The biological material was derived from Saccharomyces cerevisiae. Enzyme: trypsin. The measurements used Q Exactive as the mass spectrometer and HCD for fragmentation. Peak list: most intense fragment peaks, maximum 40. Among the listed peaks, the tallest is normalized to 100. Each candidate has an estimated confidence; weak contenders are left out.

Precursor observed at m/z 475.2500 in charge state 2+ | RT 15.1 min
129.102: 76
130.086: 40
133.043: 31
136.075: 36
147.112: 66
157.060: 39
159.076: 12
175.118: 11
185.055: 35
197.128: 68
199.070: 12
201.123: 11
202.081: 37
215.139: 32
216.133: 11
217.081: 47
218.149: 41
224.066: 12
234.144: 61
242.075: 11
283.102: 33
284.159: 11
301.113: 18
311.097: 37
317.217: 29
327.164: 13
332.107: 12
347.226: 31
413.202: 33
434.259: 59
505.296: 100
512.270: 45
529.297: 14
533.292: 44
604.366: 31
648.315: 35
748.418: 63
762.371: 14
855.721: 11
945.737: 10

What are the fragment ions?
147.112 is y1 +K, 234.144 is y2 +S, 347.226 is y3 +L, 434.259 is y4 +S, 505.296 is y5 +A, 604.366 is y6 +V, 748.418 is y8 +GS, 202.081 is b2 +SN, 129.102 is y1-H2O, 130.086 is y1-NH3, 216.133 is y2-H2O, 185.055 is b2-NH3, 242.075 is b3-NH3, 159.076 is internal-AS, 201.123 is internal-SL

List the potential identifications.
SNGSVASLSK
Confidence: very strong

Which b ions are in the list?
b2.

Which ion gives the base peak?
The peak at m/z 505.296 is y5: the last 5 residues (ASLSK), charge 1+.

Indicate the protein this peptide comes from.
Nucleoporin NUP192 (NUP192, P47054), residues 952 to 961.